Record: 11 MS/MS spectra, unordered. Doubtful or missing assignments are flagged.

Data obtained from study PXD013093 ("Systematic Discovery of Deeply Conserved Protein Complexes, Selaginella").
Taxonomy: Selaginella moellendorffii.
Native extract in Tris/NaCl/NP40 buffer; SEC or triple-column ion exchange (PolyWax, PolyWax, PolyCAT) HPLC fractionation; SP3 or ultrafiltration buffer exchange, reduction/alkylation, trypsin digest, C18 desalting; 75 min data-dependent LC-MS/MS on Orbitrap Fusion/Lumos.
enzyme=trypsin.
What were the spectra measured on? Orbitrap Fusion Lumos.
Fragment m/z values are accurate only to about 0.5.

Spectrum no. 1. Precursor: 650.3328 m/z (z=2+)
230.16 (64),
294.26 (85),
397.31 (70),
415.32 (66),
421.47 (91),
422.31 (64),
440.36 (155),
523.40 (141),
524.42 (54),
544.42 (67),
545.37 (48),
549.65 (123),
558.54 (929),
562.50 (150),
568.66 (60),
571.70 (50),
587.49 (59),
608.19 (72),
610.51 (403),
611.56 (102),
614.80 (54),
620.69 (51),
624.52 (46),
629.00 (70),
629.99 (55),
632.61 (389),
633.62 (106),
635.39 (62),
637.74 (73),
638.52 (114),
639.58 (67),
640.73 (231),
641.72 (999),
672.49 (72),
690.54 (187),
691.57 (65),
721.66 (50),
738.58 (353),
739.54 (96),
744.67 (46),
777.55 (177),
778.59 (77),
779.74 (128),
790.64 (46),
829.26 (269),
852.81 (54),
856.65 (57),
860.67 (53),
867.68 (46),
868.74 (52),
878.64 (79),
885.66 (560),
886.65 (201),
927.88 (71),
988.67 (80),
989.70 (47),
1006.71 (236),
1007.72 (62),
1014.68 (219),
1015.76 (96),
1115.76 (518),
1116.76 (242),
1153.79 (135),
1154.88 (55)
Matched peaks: 294.26 -> y2, 397.31 -> b4-H2O, 415.32 -> b4, 523.40 -> y4, 524.42 -> y4 iso1, 544.42 -> b5-H2O, 549.65 -> y9-H2O(2+), 558.54 -> y9(2+), 562.50 -> b5, 610.51 -> y5, 611.56 -> y5 iso1, 641.72 -> precursor-H2O(2+), 672.49 -> b6-H2O, 690.54 -> b6, 691.57 -> b6 iso1, 738.58 -> y6, 739.54 -> y6 iso1, 777.55 -> b7, 778.59 -> b7 iso1, 860.67 -> b8-H2O, 867.68 -> y7-H2O, 878.64 -> b8, 885.66 -> y7, 886.65 -> y7 iso1, 988.67 -> b9-H2O, 1006.71 -> b9, 1007.72 -> b9 iso1, 1014.68 -> y8, 1015.76 -> y8 iso1, 1115.76 -> y9, 1116.76 -> y9 iso1, 1153.79 -> b10, 1154.88 -> b10 iso1
Peptide: AITEFQSTQFK
How sure: 99%

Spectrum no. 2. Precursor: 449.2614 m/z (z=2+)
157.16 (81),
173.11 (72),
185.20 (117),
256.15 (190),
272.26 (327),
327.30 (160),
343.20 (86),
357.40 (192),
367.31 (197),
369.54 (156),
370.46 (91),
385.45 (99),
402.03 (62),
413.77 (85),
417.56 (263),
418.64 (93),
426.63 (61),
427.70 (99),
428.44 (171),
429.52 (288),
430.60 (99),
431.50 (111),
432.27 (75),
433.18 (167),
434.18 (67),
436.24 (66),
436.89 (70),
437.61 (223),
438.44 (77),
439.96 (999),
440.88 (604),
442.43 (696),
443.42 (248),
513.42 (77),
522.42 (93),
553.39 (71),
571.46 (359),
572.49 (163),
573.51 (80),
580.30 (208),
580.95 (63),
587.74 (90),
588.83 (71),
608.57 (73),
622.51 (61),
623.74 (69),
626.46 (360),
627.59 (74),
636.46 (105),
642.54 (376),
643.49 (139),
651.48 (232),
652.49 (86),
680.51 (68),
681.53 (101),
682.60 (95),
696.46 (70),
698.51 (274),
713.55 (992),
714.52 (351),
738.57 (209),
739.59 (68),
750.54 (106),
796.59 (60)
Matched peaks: 157.16 -> a2 or y1-H2O, 185.20 -> b2, 256.15 -> b3, 272.26 -> y2, 327.30 -> b4, 357.40 -> y7(2+), 367.31 -> y3-H2O, 385.45 -> y3, 439.96 -> precursor-H2O(2+), 442.43 -> y4, 443.42 -> y4 iso1, 513.42 -> b6, 553.39 -> y5-H2O, 571.46 -> y5, 572.49 -> y5 iso1, 608.57 -> b7-H2O, 626.46 -> b7, 627.59 -> b7 iso1, 642.54 -> y6, 643.49 -> y6 iso1, 696.46 -> y7-NH3, 713.55 -> y7, 714.52 -> y7 iso1
Peptide: ALAAEGLPR
How sure: 99%

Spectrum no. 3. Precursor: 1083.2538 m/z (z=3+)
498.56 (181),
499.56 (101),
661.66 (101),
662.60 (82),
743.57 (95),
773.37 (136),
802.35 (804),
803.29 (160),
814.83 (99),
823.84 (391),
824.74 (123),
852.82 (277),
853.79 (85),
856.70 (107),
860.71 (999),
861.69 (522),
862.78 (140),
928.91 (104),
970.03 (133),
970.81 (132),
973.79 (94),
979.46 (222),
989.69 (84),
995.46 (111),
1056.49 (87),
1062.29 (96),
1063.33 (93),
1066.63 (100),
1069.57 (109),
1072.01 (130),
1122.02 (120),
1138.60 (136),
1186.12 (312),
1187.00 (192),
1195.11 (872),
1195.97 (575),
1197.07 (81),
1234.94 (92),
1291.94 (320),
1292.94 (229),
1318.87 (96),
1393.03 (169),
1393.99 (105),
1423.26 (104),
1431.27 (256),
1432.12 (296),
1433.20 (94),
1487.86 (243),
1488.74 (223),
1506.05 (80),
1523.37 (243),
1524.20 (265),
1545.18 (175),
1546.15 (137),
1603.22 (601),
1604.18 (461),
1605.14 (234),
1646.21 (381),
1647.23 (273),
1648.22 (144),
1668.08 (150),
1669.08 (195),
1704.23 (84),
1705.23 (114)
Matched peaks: 743.57 -> b7, 773.37 -> b14(2+), 802.35 -> y15(2+), 814.83 -> b15-H2O(2+), 823.84 -> b15(2+), 852.82 -> y16(2+), 856.70 -> b8, 860.71 -> y8, 861.69 -> y8 iso1, 928.91 -> b17(2+), 973.79 -> y9, 979.46 -> b18(2+), 1186.12 -> b22-H2O(2+), 1195.11 -> b22(2+), 1234.94 -> y11, 1291.94 -> y12, 1292.94 -> y12 iso1, 1318.87 -> b12, 1393.03 -> y13, 1393.99 -> y13 iso1, 1432.12 -> b13, 1433.20 -> b13 iso1, 1506.05 -> y14, 1545.18 -> b14, 1546.15 -> b14 iso1, 1603.22 -> y15, 1604.18 -> y15 iso1, 1646.21 -> b15, 1647.23 -> b15 iso1, 1704.23 -> y16
Peptide: AFRPDGVILFSDILTPLTGM(ox)NIPFDILAGK
How sure: 90%

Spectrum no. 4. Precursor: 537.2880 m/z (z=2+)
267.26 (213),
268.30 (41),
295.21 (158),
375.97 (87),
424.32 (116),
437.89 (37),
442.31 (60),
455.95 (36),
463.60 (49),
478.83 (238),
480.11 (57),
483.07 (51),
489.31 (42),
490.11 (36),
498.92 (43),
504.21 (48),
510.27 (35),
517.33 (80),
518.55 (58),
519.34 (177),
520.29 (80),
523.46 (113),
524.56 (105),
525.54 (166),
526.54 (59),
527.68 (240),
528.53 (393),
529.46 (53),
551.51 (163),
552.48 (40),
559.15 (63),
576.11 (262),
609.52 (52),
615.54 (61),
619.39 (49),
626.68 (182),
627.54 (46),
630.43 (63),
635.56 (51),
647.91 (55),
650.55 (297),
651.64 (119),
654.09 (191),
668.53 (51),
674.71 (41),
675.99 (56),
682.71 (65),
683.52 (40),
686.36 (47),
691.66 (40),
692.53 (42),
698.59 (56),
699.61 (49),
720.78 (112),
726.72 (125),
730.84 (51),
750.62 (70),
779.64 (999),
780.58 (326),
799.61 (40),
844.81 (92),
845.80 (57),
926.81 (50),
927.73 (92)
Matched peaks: 267.26 -> a2, 295.21 -> b2, 424.32 -> b3, 523.46 -> b4, 528.53 -> precursor-H2O(2+), 551.51 -> y4, 552.48 -> y4 iso1, 650.55 -> y5, 651.64 -> y5 iso1, 668.53 -> b5-H2O, 779.64 -> y6, 780.58 -> y6 iso1, 799.61 -> b6, 927.73 -> b7
Peptide: FFEVYIQK
How sure: 99%

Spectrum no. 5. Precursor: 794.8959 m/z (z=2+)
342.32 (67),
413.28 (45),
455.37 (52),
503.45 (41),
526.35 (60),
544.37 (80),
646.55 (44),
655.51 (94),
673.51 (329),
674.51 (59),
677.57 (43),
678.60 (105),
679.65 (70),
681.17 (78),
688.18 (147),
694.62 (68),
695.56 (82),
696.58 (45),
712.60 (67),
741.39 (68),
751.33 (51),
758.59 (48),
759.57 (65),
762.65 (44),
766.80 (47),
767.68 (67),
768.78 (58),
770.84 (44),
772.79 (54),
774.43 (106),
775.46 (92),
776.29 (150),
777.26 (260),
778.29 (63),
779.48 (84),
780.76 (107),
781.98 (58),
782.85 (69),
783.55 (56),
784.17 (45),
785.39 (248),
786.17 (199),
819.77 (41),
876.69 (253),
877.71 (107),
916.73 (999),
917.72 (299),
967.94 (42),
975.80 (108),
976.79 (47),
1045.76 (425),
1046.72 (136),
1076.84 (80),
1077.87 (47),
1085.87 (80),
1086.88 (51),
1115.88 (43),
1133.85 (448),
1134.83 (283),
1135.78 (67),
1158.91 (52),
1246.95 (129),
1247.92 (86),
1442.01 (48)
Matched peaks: 413.28 -> b4-H2O, 526.35 -> b5-H2O, 544.37 -> b5, 655.51 -> b6-H2O, 673.51 -> b6, 674.51 -> b6 iso1, 681.17 -> y12(2+), 819.77 -> y7, 916.73 -> y8, 917.72 -> y8 iso1, 1045.76 -> y9, 1046.72 -> y9 iso1, 1158.91 -> y10, 1442.01 -> y13-H2O
Peptide: EVSDIEPPAEVTFR
How sure: 90%

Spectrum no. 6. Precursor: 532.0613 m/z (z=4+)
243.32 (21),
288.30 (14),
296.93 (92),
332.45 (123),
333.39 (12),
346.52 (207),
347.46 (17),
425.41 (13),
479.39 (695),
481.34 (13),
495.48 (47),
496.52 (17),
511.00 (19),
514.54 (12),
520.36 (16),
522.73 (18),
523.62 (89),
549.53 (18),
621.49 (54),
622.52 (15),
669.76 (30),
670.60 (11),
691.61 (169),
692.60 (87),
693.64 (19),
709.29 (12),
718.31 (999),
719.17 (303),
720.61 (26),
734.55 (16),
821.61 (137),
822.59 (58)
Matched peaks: 296.93 -> b6(2+), 346.52 -> b7(2+), 479.39 -> y14(3+), 669.76 -> y13(2+), 691.61 -> b7, 692.60 -> b7 iso1, 718.31 -> y14(2+)
Peptide: AGRPIPVPGSGLQITQLGHVK
How sure: 60%

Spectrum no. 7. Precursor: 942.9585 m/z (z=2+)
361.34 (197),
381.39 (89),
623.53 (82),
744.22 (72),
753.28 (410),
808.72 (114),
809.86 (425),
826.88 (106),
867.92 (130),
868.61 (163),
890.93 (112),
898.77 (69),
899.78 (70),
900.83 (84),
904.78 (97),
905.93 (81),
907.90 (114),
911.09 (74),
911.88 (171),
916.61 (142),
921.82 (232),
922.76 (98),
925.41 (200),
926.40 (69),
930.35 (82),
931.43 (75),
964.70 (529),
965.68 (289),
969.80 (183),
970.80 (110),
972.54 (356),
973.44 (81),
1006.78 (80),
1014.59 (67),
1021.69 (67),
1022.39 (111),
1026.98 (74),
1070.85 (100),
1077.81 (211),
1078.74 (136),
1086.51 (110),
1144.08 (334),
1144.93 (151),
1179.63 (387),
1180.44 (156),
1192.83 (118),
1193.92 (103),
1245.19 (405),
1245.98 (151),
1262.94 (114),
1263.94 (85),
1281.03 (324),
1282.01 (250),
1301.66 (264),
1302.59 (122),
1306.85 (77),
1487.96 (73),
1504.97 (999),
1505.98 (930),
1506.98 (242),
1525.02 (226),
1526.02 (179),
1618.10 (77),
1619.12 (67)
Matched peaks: 361.34 -> y2, 381.39 -> b4, 623.53 -> y4, 744.22 -> y12-H2O(2+), 753.28 -> y12(2+), 808.72 -> b8, 809.86 -> y13(2+), 898.77 -> y15-H2O(2+), 904.78 -> b9-NH3, 907.90 -> y15(2+), 921.82 -> b9, 922.76 -> b9 iso1, 964.70 -> y7, 965.68 -> y7 iso1, 1077.81 -> y8, 1078.74 -> y8 iso1, 1192.83 -> y9, 1193.92 -> y9 iso1, 1262.94 -> b12, 1263.94 -> b12 iso1, 1306.85 -> y10, 1487.96 -> y12-NH3, 1504.97 -> y12, 1505.98 -> y12 iso1, 1525.02 -> b14, 1526.02 -> b14 iso1, 1618.10 -> y13, 1619.12 -> y13 iso1
Peptide: APVLPTNDLPEDFDWR
How sure: 99%

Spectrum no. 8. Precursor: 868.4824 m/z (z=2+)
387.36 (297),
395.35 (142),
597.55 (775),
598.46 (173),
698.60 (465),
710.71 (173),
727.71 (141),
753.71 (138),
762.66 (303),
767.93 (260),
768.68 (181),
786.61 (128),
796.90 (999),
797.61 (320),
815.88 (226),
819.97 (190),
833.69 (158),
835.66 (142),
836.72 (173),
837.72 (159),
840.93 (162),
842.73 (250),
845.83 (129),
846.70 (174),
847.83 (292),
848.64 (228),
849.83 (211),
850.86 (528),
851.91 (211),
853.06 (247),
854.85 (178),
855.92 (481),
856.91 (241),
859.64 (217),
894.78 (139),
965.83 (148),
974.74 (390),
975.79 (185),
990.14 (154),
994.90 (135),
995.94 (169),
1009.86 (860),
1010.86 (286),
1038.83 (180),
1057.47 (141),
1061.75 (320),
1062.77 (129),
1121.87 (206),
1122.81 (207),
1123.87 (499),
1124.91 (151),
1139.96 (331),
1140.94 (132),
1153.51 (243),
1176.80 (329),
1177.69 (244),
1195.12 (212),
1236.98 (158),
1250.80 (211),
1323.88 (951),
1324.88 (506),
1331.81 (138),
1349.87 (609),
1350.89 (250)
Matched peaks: 387.36 -> b4, 597.55 -> y5, 598.46 -> y5 iso1, 698.60 -> y6, 727.71 -> b7, 859.64 -> precursor-H2O(2+), 894.78 -> y8-H2O, 1009.86 -> y9, 1010.86 -> y9 iso1, 1038.83 -> b10, 1121.87 -> b11-H2O, 1122.81 -> b11-NH3, 1123.87 -> y10, 1124.91 -> y10 iso1, 1139.96 -> b11, 1140.94 -> b11 iso1, 1236.98 -> y11 or b12, 1349.87 -> y12, 1350.89 -> y12 iso1
Peptide: ELGSLLNPTLTPPEVR
How sure: 90%

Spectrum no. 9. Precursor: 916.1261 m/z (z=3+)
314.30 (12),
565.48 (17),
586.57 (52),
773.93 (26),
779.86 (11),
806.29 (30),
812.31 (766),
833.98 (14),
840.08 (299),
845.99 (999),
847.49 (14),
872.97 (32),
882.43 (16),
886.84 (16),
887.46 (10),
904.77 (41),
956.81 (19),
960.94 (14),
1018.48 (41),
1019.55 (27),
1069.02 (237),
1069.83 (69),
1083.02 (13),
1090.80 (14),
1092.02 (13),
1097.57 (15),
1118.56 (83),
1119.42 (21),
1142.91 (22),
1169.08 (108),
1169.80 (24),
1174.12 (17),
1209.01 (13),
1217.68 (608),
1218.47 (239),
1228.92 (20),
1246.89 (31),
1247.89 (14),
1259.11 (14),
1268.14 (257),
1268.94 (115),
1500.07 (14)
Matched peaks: none
Peptide: LVTPTVTDDDLLFLLAHDSDEFNR
How sure: 90%

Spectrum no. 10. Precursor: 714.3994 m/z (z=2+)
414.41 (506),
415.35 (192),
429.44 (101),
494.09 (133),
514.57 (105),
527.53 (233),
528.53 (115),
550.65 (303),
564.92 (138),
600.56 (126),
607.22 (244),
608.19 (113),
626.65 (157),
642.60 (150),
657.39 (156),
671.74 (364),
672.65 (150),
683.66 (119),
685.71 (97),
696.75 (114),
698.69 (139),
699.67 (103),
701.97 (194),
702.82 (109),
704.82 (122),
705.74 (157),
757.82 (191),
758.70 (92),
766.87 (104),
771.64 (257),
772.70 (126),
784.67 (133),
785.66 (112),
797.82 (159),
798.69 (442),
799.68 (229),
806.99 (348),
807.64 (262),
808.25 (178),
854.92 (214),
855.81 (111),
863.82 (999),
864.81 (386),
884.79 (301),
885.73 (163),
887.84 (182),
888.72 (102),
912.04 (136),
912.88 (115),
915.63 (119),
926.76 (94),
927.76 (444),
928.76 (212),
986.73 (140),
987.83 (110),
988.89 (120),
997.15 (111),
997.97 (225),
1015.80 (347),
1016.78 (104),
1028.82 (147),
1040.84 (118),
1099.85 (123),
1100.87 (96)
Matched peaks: 642.60 -> y5, 657.39 -> b6 or y11(2+), 705.74 -> precursor-H2O(2+), 771.64 -> y6, 772.70 -> y6 iso1, 884.79 -> y7, 885.73 -> y7 iso1, 915.63 -> b8, 1015.80 -> y8, 1016.78 -> y8 iso1, 1028.82 -> b9
Peptide: DLALMLEELKPR
How sure: 90%

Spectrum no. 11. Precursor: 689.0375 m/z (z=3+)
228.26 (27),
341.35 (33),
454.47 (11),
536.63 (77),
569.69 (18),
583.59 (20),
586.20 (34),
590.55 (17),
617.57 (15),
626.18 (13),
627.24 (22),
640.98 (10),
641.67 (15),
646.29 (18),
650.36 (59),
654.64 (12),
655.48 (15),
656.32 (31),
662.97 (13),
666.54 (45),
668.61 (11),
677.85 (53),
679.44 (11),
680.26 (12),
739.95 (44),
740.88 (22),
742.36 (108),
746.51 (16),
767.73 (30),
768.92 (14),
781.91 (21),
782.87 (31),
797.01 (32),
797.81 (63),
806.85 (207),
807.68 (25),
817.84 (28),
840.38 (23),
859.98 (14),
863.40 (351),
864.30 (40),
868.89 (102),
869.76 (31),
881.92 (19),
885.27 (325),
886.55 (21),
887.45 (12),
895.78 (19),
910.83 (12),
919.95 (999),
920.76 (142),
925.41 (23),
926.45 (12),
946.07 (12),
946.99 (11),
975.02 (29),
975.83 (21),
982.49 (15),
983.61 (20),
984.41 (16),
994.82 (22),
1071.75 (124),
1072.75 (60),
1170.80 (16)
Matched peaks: 228.26 -> b2, 341.35 -> b3, 536.63 -> y9(2+), 586.20 -> y10(2+), 656.32 -> y17(3+), 666.54 -> b12-H2O(2+), 742.36 -> y13(2+), 767.73 -> b7, 768.92 -> b7 iso1, 806.85 -> y14(2+), 863.40 -> y15(2+), 886.55 -> b16(2+), 919.95 -> y16(2+), 994.82 -> b9, 1071.75 -> y9, 1072.75 -> y9 iso1
Peptide: VQLLEIAQVPEEHVGEFK
How sure: 99%